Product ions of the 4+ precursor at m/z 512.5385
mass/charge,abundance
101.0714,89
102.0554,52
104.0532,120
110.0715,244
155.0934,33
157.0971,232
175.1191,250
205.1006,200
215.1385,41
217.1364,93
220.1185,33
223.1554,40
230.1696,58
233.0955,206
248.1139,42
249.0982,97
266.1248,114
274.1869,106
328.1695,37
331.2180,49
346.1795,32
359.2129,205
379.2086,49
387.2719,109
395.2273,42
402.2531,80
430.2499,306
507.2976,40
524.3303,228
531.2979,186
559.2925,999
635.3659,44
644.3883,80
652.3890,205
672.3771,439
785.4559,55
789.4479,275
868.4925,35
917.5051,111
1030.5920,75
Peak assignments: 175.12 [y1 +R], 274.19 [y2 +V], 387.27 [y3 +I], 524.33 [y4 +H], 652.39 [y5 +Q], 789.45 [y6 +H], 395.23 [y6++], 917.51 [y7 +Q], 1030.59 [y8 +L], 359.21 [b1 +(tmt)-E], 430.25 [b2 +A], 559.29 [b3 +E], 672.38 [b4 +L], 785.46 [b5 +L], 635.37 [y5-NH3], 868.49 [b6-H2O], 331.22 [a1], 402.25 [a2], 531.30 [a3], 205.10 [int TM-CO], 215.14 [int LT], 233.10 [int TM], 266.12 [int QH], 328.17 [int LTM-H2O], 346.18 [int LTM], 379.21 [int LQH], 101.07 [Q immonium], 102.06 [E immonium], 104.05 [M immonium], 110.07 [H immonium], 230.17 [intact tag]
Ranking:
1. (tmt)-EAELLTMLQHQHIVR (0.99)
PTMs: a TMT 6/10/11-plex tag on the N-terminus
Matched intensity: 88%
Protein: High affinity nerve growth factor receptor (NTRK1, P04629)
Species: Homo sapiens

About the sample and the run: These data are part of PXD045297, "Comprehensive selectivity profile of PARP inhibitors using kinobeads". This one is from Homo sapiens. The sample: material: lysate mix of HEK293, K-562, HepG2 cells and placenta; method: kinobeads pull-down, TMT labelled. Proteins were digested with trypsin.